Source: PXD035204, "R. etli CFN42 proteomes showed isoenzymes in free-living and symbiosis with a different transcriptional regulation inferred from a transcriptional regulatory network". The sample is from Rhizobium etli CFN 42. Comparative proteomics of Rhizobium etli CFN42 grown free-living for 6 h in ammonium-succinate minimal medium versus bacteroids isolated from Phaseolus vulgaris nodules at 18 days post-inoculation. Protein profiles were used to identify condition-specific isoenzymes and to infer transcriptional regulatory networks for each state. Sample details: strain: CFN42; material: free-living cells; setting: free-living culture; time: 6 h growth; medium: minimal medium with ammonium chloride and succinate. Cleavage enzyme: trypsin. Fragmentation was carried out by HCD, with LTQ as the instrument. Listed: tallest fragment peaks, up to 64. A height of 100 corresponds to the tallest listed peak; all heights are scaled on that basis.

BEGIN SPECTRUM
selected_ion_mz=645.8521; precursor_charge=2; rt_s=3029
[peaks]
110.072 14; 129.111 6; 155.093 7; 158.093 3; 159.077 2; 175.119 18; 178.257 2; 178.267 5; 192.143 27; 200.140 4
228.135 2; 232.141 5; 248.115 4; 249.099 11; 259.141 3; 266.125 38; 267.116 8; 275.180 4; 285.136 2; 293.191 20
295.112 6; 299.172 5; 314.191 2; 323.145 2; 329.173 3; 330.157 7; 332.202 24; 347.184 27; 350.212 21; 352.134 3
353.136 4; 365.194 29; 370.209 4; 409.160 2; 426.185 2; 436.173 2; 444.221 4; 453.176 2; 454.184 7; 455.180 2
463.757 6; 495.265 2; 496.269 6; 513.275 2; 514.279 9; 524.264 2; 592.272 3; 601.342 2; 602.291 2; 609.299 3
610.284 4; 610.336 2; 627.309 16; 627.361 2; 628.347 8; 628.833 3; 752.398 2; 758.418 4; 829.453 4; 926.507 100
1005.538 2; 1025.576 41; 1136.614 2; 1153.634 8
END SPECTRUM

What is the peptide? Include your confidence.
1. HQVPAGGALAVDR, 0.99

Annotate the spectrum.
175.119 (y1+), 758.418 (y8+), 829.453 (y9+), 926.507 (y10+), 463.757 (y10++), 1025.576 (y11+), 1153.634 (y12+), 266.125 (b2+), 365.194 (b3+), 158.093 (y1-NH3+), 1136.614 (y12-NH3+), 248.115 (b2-H2O+), 249.099 (b2-NH3+), 347.184 (b3-H2O+), 200.140 (int. QV-CO), 228.135 (int. QV), 299.172 (int. GGAL), 110.072 (Imm-H)

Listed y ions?
y1, y8, y9, y10, y11 and y12.

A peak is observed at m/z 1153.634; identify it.
The ion y12+ accounts for m/z 1153.634: the last 12 residues (QVPAGGALAVDR), charge 1+.

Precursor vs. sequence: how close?
Error in ppm: +4.3 (calculated m/z 645.8493).

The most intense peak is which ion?
That's y10+ at m/z 926.507, in other words the last 10 residues (PAGGALAVDR), charge 1+.